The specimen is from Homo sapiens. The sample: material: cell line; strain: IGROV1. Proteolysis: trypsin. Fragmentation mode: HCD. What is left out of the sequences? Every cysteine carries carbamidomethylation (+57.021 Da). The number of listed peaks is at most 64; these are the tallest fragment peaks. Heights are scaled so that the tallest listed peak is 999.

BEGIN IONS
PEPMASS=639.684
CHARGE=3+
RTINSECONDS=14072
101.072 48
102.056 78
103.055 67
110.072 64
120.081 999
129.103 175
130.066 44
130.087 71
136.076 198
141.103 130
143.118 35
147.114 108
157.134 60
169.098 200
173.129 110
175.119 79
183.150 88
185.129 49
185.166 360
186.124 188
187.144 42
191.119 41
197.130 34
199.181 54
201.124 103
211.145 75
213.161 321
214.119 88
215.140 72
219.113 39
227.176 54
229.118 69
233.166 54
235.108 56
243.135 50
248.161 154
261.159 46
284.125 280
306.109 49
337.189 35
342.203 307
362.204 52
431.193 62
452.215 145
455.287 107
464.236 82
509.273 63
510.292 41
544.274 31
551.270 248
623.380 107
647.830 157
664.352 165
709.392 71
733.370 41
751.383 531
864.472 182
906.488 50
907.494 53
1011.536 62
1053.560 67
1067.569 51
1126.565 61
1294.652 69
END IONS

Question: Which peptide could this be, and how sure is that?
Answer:
1. IVELPAPADFLSLSSETK - 0.99

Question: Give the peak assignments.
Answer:
mz,ion
120.081,imm. F
751.383,y7
185.166,a2
213.161,b2
342.203,b3
284.125,internal PAD
551.270,y5
169.098,internal PA
864.472,y8
129.103,y1-H2O
664.352,y6
647.830,y12++
248.161,y2
452.215,internal PAPAD
141.103,internal PA-CO
173.129,internal LS-CO
147.114,y1
623.380,b6
455.287,b4
201.124,internal LS
183.150,internal LP-CO
464.236,y4
102.056,imm. E
211.145,internal LP
215.140,internal EL-CO
130.087,y1-NH3
1294.652,y12
229.118,internal VE
1053.560,b10
1011.536,y9
431.193,internal PADF
1126.565,y10
233.166,internal FL-CO
907.494,b9 iso1
243.135,internal EL
906.488,b9
261.159,internal FL
733.370,y7-H2O
337.189,internal PAPA
544.274,internal PADFL

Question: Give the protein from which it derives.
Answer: Enhancer of mRNA-decapping protein 4 (EDC4, Q6P2E9), residues 572 to 589.

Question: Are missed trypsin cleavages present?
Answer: Zero.

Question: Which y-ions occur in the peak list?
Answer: y1, y2, y4, y5, y6, y7, y8, y9, y10 and y12.

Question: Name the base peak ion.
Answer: The peak at m/z 120.081 is imm. F: the immonium ion of phenylalanine.